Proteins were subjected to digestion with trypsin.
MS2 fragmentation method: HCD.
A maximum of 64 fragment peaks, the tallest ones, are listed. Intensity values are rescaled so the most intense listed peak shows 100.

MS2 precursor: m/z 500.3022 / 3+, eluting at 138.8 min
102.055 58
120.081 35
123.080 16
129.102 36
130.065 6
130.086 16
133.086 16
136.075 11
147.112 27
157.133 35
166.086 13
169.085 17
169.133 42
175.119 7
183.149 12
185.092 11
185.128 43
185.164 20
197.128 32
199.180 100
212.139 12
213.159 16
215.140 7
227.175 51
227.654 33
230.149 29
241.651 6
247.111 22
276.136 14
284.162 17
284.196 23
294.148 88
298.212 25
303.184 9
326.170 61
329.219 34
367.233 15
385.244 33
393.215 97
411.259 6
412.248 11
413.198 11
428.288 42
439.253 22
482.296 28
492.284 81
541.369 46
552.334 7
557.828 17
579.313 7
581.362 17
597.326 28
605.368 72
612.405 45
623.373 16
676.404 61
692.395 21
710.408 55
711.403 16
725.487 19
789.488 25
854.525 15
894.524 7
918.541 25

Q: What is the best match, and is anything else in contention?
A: ILASPVELALVVM[Oxidation]K
Estimated confidence: secure
Could also be: none

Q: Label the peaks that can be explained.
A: 102.055 = imm(E), 129.102 = y1-H2O, 130.086 = y1-NH3, 147.112 = y1, 157.133 = int. LA-CO, 169.133 = int. PV-CO, 185.092 = int. SP, 185.128 = int. LA, 185.164 = int. LV-CO, 197.128 = int. PV, 199.180 = a2, 213.159 = int. LV, 227.175 = b2, 230.149 = y2-CH4SO, 247.111 = int. VM[Oxidation], 276.136 = y2-H2O, 284.162 = int. SPV, 284.196 = int. ALV, 294.148 = y2, 298.212 = b3, 303.184 = y5(2+), 326.170 = int. PVE, 329.219 = y3-CH4SO, 367.233 = b4-H2O, 385.244 = b4, 393.215 = y3, 428.288 = y4-CH4SO, 439.253 = int. PVEL, 482.296 = b5, 492.284 = y4, 541.369 = y5-CH4SO, 557.828 = y10(2+), 581.362 = b6, 605.368 = y5, 612.405 = y6-CH4SO, 623.373 = int. PVELAL, 676.404 = y6, 692.395 = b7-H2O, 710.408 = b7, 725.487 = y7-CH4SO, 789.488 = y7, 894.524 = b9

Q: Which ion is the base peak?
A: For m/z 199.180, the assignment is a2: the first 2 residues (IL), charge 1+, minus CO.